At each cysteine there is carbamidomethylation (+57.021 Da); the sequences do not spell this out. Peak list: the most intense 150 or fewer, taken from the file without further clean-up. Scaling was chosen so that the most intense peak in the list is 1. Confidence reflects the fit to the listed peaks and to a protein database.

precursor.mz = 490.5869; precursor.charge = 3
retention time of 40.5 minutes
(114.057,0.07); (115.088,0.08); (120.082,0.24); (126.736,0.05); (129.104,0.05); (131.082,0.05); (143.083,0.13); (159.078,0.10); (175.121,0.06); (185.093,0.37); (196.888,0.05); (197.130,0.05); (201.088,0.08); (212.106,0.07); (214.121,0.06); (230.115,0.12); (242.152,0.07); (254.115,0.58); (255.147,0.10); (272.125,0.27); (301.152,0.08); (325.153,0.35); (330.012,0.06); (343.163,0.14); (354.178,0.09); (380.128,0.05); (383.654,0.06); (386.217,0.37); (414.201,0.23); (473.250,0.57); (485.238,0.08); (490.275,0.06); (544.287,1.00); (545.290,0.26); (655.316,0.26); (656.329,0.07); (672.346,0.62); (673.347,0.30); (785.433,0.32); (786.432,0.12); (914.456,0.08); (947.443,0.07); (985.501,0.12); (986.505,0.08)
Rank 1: (+42.01)-AASAAAAELQASGGPR
Confidence: 99%
Not ruled out: none found
Modifications: acetylation on the N-terminus
Share of listed intensity explained: 85%
Species: Homo sapiens
Measured neutral mass: 1468.739 Da
Stretches of unproven order: A7-E8, G13-P15
Peak identities: b1 114.057, internal AA-28 115.088, internal AS-28 131.082, internal AA 143.083, internal AS 159.078, y1 175.121, b2 185.093, internal AE 201.088, internal GGP 212.106, internal AAA 214.121, internal ASA 230.115, internal LQ 242.152, b3-18 254.115, y2-17 255.147, b3 272.125, internal ASAA 301.152, b4-18 325.153, b4 343.163, y4 386.217, b5 414.201, y5 473.250, b6 485.238, y6 544.287, y6 M+1 545.290, y7-17 655.316, y7 672.346, y7 M+1 673.347, y8 785.433, y8 M+1 786.432

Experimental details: Source species: Homo sapiens. Proteolytic enzyme: trypsin. Fragmented using HCD.